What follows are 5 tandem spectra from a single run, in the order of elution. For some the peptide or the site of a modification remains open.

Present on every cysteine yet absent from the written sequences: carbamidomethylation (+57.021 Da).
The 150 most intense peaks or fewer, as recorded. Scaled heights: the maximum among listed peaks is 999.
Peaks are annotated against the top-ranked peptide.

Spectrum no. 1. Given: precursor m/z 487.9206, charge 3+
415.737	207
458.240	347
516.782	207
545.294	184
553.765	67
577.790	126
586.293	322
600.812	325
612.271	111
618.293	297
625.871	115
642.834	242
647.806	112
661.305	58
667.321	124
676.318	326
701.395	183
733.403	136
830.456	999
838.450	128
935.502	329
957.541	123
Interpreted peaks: 458.240 (y4), 733.403 (y6 +FK), 830.456 (y7 +P), 415.737 (y7²⁺), 553.765 (y9²⁺ +EM[Oxidation]), 618.293 (y10²⁺ +E), 586.293 (y10-CH4SO²⁺)
First choice: LIEEM[Oxidation]PFKPDAR (90%)

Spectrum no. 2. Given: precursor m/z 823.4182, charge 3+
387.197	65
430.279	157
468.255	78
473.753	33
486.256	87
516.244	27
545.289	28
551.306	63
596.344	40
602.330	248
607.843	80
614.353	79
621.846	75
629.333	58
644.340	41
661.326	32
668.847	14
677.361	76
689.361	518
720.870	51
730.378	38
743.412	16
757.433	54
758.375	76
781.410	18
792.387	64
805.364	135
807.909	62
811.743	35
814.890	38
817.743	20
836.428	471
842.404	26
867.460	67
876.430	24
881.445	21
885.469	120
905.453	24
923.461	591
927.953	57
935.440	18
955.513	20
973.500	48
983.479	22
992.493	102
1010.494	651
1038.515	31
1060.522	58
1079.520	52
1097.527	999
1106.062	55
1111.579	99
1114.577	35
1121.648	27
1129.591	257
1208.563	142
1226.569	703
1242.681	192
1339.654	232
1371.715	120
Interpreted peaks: 430.279 (y4), 602.330 (y6 +GD), 689.361 (y7 +S), 836.428 (y8 +F), 923.461 (y9 +S), 1010.494 (y10 +S), 1097.527 (y11 +S), 1226.569 (y12 +E), 1339.654 (y13 +L), 792.387 (y15²⁺ +PF), 927.953 (y18²⁺ +PSS), 1106.062 (y21²⁺ +EVK), 486.256 (b4), 614.353 (b5 +K), 885.469 (b8 +PSS), 1129.591 (b10 +PF), 1242.681 (b11 +L), 621.846 (b11²⁺), 1371.715 (b12 +E), 905.453 (y9-H2O), 992.493 (y10-H2O), 1079.520 (y11-H2O), 1208.563 (y12-H2O), 661.326 (y13-H2O²⁺), 983.479 (y19-NH3²⁺), 596.344 (b5-H2O), 781.410 (b7-NH3), 867.460 (b8-H2O), 1111.579 (b10-H2O), 677.361 (b12-H2O²⁺), 720.870 (b13-H2O²⁺), 807.909 (b15-H2O²⁺), 881.445 (b16-H2O²⁺), 817.743 (parent-NH3³⁺), 516.244 (int PSSPF), 629.333 (int PSSPFL)
First choice: EKEVKPSSPFLESSSFSGDAALR (99%)

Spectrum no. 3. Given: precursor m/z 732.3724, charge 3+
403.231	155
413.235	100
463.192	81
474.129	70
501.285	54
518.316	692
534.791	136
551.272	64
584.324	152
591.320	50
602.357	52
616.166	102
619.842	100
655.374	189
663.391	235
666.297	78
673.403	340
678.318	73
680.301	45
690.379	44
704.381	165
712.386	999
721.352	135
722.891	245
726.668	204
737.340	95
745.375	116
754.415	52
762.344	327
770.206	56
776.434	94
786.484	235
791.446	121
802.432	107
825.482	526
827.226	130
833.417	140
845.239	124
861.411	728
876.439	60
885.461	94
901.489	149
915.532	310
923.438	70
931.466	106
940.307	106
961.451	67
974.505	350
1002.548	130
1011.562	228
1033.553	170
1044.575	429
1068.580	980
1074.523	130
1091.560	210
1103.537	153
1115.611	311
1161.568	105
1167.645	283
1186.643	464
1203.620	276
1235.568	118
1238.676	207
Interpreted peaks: no assignments
First choice: no confident match

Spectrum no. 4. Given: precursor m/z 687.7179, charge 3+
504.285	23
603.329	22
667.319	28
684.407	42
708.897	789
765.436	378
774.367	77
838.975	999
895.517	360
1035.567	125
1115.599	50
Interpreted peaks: 1035.567 (y9), 708.897 (y12²⁺ +PQR), 765.436 (y13²⁺ +L), 838.975 (y14²⁺ +F), 895.517 (y15²⁺ +L)
First choice: GDVLFLPQRPYMVLGSLR (90%)

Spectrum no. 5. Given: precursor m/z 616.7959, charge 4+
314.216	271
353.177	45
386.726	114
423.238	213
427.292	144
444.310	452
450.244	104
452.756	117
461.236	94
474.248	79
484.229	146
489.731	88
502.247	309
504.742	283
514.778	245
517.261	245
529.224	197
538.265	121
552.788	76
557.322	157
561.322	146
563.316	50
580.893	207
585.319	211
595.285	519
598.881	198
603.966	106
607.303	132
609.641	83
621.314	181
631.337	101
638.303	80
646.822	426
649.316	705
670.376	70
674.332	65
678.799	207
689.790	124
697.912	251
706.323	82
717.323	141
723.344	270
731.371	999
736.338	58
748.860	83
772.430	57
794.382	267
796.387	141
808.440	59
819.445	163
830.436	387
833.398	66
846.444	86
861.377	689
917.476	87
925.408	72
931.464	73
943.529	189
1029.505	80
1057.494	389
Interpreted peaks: no assignments
First choice: unidentified

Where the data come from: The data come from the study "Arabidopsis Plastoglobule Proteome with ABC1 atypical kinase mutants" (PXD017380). Sample: Arabidopsis thaliana. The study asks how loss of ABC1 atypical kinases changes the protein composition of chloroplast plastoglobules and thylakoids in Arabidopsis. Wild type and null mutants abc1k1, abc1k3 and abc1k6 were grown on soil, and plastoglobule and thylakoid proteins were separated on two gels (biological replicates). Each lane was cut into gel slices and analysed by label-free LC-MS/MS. The sample: strain: Col-0; time: 2.5 weeks growth; medium: soil, 16 hour photoperiod. Peptides were produced with trypsin as the protease. Spectra from Q Exactive.